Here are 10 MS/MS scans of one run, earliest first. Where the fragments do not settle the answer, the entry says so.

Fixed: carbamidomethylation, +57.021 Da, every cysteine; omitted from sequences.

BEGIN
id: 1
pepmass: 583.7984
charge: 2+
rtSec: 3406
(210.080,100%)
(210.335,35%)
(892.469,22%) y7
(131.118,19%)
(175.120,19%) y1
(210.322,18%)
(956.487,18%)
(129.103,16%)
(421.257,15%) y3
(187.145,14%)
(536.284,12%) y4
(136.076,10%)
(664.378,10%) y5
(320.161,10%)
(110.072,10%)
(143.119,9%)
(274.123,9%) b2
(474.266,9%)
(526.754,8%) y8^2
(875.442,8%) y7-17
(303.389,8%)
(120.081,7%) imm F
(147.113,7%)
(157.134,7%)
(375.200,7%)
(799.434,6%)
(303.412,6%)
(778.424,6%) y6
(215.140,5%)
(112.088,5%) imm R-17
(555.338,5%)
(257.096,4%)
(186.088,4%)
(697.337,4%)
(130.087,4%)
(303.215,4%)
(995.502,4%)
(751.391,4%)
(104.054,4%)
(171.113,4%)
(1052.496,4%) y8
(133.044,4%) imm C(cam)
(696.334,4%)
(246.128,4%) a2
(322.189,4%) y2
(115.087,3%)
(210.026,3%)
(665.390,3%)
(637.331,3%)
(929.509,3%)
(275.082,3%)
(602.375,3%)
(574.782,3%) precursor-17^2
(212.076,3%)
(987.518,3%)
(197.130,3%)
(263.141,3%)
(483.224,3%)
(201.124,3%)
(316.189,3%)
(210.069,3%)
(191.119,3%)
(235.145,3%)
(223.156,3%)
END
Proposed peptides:
* LCNNKDVFR selected as M+1: secure, 99%
Modifications: only the fixed ones
Formula: C49H80N16O15S
Calculated monoisotopic mass: 1164.5710 Da
Matched intensity: 25%

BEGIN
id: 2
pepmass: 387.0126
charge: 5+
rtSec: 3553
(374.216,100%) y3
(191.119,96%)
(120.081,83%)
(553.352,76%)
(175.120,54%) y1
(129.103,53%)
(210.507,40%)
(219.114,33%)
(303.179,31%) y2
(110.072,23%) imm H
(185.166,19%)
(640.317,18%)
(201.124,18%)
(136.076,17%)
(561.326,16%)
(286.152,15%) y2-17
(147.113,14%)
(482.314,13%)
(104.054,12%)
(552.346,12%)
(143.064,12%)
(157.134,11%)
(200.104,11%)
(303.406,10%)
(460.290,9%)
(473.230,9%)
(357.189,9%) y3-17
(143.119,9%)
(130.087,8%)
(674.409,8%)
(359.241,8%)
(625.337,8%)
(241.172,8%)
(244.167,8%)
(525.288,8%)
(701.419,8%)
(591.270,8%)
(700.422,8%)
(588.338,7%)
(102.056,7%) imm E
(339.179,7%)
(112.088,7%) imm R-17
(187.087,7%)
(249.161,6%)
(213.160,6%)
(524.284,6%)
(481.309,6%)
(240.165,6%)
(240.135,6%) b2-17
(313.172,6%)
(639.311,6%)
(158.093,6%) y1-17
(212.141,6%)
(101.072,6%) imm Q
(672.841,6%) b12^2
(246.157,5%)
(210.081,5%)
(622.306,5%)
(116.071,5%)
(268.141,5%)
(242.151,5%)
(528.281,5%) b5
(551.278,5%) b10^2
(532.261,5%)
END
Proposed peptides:
* KQAEAHADHIKDIVAQR selected as M+1: probable, 90%
Modifications: none
Formula: C82H136N28O26
Calculated monoisotopic mass: 1929.0181 Da
Matched intensity: 26%
Organism: Drosophila melanogaster

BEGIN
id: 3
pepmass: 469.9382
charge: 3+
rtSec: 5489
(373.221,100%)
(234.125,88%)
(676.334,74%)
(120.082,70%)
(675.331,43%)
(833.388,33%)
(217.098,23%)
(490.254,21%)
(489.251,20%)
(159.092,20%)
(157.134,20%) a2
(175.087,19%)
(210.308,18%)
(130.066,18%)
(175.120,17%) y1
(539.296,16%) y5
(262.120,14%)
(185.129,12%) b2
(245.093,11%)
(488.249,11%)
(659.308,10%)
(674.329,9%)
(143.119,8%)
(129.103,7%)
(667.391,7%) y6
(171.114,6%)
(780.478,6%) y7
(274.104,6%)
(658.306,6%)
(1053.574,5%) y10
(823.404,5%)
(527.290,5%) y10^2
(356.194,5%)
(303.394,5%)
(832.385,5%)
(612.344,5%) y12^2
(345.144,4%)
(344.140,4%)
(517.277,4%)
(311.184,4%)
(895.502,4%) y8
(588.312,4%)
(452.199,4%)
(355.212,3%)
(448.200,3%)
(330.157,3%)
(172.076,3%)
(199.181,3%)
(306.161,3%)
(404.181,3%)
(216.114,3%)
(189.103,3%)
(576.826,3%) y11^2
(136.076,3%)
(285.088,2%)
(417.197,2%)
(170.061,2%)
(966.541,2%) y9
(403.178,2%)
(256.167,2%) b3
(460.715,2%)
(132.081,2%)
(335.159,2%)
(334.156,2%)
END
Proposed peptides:
* ALAVSADLKPN[Ammonia-loss]GIR: outside chance, 35%

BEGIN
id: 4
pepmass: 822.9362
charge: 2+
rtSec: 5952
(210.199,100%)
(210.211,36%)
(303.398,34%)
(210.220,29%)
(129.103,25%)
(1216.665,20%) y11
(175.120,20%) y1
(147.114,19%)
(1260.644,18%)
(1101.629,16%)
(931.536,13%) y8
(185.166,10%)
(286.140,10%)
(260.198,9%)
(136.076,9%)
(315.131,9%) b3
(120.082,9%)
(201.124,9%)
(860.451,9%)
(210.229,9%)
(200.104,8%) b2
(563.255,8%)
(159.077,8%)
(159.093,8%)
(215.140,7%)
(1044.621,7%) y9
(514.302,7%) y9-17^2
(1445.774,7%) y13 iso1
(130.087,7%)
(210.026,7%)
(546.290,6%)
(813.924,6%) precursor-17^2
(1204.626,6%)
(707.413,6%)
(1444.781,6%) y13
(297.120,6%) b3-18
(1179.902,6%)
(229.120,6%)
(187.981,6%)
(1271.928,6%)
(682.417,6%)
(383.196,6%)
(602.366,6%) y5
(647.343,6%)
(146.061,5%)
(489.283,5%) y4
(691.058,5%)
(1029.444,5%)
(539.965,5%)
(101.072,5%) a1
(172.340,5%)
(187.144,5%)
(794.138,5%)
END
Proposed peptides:
* QADIGDLSNKLNSIR selected as M+1: probable, 85%
Modifications: none
Formula: C68H118N22O25
Calculated monoisotopic mass: 1642.8638 Da
Matched intensity: 21%
Organism: Drosophila melanogaster

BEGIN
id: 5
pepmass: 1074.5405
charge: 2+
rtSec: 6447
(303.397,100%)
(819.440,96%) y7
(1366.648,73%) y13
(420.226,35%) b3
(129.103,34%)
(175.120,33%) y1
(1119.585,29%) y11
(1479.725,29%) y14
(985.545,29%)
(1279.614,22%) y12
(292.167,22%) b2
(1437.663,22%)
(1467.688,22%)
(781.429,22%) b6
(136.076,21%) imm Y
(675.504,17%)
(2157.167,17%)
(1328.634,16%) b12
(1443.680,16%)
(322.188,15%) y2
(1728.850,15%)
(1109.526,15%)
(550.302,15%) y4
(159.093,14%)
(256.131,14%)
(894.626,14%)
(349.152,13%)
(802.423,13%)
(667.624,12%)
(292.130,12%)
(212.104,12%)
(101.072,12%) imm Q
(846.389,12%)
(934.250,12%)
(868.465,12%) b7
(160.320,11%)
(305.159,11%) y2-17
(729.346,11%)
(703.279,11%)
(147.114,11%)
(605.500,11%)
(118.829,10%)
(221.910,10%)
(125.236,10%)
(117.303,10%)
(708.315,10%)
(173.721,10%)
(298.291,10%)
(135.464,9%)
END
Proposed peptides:
* YKQTFLSCGGSVPTAEVFR selected as M+1: secure, 99%
Modifications: only the fixed ones
Formula: C96H147N25O29S
Calculated monoisotopic mass: 2146.0517 Da
Matched intensity: 46%
Organism: Drosophila melanogaster

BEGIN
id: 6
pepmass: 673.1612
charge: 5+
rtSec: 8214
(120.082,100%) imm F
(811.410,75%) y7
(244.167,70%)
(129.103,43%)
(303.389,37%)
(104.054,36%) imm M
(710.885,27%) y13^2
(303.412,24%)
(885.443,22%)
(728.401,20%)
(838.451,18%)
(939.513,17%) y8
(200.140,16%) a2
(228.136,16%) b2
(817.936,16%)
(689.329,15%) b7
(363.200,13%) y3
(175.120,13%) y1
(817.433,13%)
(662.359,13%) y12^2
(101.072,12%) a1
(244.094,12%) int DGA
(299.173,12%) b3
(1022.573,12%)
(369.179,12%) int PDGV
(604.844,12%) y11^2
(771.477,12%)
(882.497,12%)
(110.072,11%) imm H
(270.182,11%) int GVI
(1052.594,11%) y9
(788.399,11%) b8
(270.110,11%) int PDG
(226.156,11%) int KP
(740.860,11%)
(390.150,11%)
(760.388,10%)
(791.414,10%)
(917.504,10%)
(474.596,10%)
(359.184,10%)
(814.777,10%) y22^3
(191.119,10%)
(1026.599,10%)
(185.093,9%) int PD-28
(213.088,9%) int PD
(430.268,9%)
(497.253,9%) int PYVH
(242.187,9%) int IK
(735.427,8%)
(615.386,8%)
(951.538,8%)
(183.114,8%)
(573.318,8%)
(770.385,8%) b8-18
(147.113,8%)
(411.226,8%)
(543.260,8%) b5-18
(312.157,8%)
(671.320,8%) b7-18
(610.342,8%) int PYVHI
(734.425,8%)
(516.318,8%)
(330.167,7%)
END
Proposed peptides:
* QVAFDGAVMPYVHILDLAPDGVIKPHVDSTR selected as M+1: probable, 90%
Modifications: none
Formula: C152H238N40O44S
Calculated monoisotopic mass: 3359.7336 Da
Matched intensity: 53%
Organism: Drosophila melanogaster

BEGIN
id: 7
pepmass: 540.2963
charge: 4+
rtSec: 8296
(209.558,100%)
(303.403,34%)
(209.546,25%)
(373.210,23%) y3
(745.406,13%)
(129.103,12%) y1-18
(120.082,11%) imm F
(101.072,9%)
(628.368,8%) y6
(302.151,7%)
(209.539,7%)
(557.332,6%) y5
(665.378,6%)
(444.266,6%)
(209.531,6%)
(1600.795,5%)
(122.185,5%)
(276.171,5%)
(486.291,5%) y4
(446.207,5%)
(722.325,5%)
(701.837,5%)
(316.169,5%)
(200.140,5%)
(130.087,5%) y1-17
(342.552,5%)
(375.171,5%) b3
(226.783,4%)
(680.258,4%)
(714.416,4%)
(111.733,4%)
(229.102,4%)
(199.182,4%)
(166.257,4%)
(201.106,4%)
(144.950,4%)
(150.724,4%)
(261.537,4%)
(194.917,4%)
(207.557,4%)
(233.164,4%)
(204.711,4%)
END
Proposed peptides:
* ICTIAPGLFNTPMLAALPEK selected as M+1: probable, 90%
Modifications: only the fixed ones
Formula: C98H161N23O27S2
Calculated monoisotopic mass: 2156.1374 Da
Matched intensity: 19%
Organism: Drosophila melanogaster

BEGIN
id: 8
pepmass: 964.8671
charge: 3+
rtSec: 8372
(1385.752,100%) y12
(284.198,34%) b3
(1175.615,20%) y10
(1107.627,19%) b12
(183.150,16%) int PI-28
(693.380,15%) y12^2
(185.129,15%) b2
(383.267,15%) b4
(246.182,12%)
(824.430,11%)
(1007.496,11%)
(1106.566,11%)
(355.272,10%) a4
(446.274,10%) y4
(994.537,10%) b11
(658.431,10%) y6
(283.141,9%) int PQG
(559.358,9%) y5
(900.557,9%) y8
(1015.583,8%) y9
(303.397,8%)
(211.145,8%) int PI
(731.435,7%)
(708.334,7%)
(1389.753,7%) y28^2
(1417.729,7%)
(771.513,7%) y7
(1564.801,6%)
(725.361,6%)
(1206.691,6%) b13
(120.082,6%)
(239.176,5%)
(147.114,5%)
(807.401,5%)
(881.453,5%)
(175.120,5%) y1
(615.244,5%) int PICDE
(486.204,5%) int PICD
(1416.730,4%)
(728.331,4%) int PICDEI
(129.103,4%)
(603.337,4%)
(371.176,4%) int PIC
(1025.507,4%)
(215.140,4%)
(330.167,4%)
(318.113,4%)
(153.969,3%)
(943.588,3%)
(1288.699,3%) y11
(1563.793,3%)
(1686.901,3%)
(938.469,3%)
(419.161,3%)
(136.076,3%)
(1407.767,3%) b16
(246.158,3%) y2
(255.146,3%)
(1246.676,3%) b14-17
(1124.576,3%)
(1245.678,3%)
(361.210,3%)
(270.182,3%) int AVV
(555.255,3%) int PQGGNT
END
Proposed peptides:
* LAVVPQGGNTGLVGGSVPICDEIVLSLAR selected as M+1: secure, 99%
Modifications: only the fixed ones
Formula: C126H215N35O40S
Calculated monoisotopic mass: 2890.5586 Da
Matched intensity: 68%

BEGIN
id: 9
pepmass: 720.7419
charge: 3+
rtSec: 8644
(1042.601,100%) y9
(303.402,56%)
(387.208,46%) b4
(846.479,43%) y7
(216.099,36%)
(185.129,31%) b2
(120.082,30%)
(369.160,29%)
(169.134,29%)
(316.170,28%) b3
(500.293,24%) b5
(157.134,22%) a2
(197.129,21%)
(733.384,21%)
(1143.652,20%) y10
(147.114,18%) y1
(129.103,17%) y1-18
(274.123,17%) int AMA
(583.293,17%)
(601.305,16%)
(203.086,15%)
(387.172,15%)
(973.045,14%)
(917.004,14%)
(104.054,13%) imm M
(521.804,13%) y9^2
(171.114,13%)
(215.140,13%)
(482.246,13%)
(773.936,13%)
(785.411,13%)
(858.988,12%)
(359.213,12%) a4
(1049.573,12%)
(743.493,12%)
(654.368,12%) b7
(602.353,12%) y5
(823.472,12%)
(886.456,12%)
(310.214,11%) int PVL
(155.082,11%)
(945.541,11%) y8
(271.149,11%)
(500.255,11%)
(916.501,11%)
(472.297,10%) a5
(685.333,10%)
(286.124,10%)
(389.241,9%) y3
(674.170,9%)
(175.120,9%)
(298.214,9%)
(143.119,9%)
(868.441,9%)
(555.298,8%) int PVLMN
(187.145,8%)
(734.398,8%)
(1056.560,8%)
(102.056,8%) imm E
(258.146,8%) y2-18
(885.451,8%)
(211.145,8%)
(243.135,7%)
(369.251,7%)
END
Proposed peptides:
* IAMAIPGM[Oxidation]TLTPVLMNVLEK selected as M+2: probable, 90%
Modifications: oxidation on M8
Formula: C96H168N22O27S3
Calculated monoisotopic mass: 2157.1611 Da
Matched intensity: 45%
Organism: Drosophila melanogaster

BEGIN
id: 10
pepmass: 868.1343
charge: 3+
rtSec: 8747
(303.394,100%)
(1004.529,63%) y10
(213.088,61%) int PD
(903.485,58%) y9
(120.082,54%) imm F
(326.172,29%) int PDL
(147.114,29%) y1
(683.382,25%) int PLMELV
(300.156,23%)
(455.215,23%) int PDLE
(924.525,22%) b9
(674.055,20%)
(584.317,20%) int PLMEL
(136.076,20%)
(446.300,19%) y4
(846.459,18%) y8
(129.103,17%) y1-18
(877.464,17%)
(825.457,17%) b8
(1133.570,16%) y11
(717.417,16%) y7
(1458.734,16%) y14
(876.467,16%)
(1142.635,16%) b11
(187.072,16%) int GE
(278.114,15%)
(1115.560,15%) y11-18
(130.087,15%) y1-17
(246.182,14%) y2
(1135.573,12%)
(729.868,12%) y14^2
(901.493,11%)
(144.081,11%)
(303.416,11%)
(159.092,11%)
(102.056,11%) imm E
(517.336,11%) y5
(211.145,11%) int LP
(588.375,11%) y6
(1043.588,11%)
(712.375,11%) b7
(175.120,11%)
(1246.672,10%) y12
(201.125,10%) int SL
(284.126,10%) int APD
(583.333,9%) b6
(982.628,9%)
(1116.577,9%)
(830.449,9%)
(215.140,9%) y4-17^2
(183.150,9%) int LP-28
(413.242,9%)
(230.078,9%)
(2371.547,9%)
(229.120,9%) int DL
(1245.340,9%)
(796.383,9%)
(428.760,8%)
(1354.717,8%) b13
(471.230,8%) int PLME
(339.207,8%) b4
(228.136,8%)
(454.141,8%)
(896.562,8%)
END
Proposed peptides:
* AGLPLMELVFAPDLETGEEAASLVK selected as M+2: secure, 99%
Modifications: none
Formula: C117H190N26O38S
Calculated monoisotopic mass: 2599.3455 Da
Matched intensity: 65%
Organism: Drosophila melanogaster

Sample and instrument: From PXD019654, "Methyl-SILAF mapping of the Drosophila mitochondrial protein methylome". The sample material stems from Drosophila melanogaster. The study maps mitochondrial protein methylation in Drosophila larvae using stable isotope labelling of amino acids in flies (methyl-SILAF) on holidic food. These runs appear to test whether folate species contribute methyl groups to proteins: larvae were fed heavy-labelled serine and total lysates were compared with a background run. For digestion, trypsin was used. Fragmentation technique: HCD.